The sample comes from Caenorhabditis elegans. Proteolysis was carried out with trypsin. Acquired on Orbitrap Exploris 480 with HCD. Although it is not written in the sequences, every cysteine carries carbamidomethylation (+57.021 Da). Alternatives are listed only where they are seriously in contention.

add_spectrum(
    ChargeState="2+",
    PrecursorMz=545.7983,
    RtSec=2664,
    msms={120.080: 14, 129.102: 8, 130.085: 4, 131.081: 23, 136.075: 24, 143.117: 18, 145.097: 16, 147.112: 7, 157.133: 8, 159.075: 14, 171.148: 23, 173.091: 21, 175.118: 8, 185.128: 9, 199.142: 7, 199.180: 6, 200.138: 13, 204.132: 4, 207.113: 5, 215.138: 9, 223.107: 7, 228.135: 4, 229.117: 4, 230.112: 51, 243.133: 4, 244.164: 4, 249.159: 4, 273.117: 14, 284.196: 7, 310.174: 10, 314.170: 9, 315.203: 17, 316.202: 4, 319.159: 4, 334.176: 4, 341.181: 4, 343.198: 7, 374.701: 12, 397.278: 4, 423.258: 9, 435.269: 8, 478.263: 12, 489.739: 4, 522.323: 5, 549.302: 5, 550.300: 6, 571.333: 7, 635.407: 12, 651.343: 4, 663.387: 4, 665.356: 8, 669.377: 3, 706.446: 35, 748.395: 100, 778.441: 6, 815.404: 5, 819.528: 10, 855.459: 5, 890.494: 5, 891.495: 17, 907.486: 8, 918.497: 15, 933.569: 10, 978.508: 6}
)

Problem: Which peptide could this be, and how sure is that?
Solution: TAGIPTDIFR (0.99)

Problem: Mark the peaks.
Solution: {"120.08": "imm. F", "145.10": "a2", "173.09": "b2", "175.12": "y1", "230.11": "b3", "315.20": "a4", "343.20": "b4", "374.70": "y6++", "435.27": "y3", "550.30": "y4", "651.34": "y5", "748.40": "y6", "918.50": "y8"}

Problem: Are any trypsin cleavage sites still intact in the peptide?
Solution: Zero missed sites.

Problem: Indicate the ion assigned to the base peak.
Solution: The annotation at m/z 748.395 is y6, which stands for the last 6 residues (PTDIFR), charge 1+.

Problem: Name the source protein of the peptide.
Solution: Protein flightless-1 homolog (fli-1, P34268), residues 92 to 101.

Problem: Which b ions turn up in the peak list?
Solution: b2, b3 and b4.